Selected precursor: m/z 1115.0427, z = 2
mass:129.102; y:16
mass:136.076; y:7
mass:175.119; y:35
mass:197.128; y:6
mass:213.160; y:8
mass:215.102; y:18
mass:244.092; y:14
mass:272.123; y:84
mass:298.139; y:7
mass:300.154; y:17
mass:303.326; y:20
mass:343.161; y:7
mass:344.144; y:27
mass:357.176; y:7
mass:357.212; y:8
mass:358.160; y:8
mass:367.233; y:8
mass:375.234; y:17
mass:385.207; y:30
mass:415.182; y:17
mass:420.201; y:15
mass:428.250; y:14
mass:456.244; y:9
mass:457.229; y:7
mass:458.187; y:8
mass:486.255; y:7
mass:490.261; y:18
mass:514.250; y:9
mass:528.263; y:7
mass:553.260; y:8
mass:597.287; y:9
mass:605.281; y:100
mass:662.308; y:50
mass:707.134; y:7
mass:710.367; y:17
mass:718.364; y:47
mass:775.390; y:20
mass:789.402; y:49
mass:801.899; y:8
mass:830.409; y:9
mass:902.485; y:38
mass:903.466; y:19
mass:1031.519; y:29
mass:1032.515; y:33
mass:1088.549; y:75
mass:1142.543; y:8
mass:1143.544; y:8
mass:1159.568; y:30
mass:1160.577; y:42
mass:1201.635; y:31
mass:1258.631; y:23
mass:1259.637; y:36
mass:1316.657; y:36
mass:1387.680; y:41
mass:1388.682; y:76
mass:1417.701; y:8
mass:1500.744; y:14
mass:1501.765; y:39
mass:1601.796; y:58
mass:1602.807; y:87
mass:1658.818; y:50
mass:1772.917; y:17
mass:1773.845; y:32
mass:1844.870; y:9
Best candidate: GDVLADGPSTDLGELAIGQNMR (55%) or GDVLADGPSTDLGELALGQNMR (40%)
Peaks accounted for, taking the likeliest candidate:
mass:129.102; y:16; ann:unknown
mass:136.076; y:7; ann:unknown
mass:175.119; y:35; ann:y1
mass:197.128; y:6; ann:unknown
mass:213.160; y:8; ann:internal VL
mass:215.102; y:18; ann:internal DV
mass:244.092; y:14; ann:internal ADG
mass:272.123; y:84; ann:b3
mass:298.139; y:7; ann:unknown
mass:300.154; y:17; ann:internal LAD
mass:303.326; y:20; ann:unknown
mass:343.161; y:7; ann:internal GPST
mass:344.144; y:27; ann:unknown
mass:357.176; y:7; ann:internal LADG
mass:357.212; y:8; ann:a4
mass:358.160; y:8; ann:unknown
mass:367.233; y:8; ann:unknown
mass:375.234; y:17; ann:unknown
mass:385.207; y:30; ann:b4
mass:415.182; y:17; ann:internal DLGE
mass:420.201; y:15; ann:y3
mass:428.250; y:14; ann:a5
mass:456.244; y:9; ann:b5
mass:457.229; y:7; ann:unknown
mass:458.187; y:8; ann:unknown
mass:486.255; y:7; ann:unknown
mass:490.261; y:18; ann:unknown
mass:514.250; y:9; ann:internal PSTDL
mass:528.263; y:7; ann:unknown
mass:553.260; y:8; ann:b6-H2O
mass:597.287; y:9; ann:unknown
mass:605.281; y:100; ann:y5
mass:662.308; y:50; ann:unknown
mass:707.134; y:7; ann:unknown
mass:710.367; y:17; ann:unknown
mass:718.364; y:47; ann:y6
mass:775.390; y:20; ann:unknown
mass:789.402; y:49; ann:y7
mass:801.899; y:8; ann:unknown
mass:830.409; y:9; ann:unknown
mass:902.485; y:38; ann:y8
mass:903.466; y:19; ann:unknown
mass:1031.519; y:29; ann:y9
mass:1032.515; y:33; ann:y9 iso1
mass:1088.549; y:75; ann:y10
mass:1142.543; y:8; ann:unknown
mass:1143.544; y:8; ann:unknown
mass:1159.568; y:30; ann:unknown
mass:1160.577; y:42; ann:unknown
mass:1201.635; y:31; ann:y11
mass:1258.631; y:23; ann:unknown
mass:1259.637; y:36; ann:unknown
mass:1316.657; y:36; ann:y12
mass:1387.680; y:41; ann:unknown
mass:1388.682; y:76; ann:unknown
mass:1417.701; y:8; ann:y13
mass:1500.744; y:14; ann:unknown
mass:1501.765; y:39; ann:unknown
mass:1601.796; y:58; ann:y15
mass:1602.807; y:87; ann:y15 iso1
mass:1658.818; y:50; ann:y16
mass:1772.917; y:17; ann:unknown
mass:1773.845; y:32; ann:y17
mass:1844.870; y:9; ann:y18

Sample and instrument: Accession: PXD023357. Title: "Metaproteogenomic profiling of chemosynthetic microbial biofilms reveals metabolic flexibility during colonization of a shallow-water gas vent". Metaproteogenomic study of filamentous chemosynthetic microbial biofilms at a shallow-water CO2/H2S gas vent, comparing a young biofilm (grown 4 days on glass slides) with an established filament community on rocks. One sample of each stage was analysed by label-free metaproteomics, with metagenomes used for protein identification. Digest: trypsin.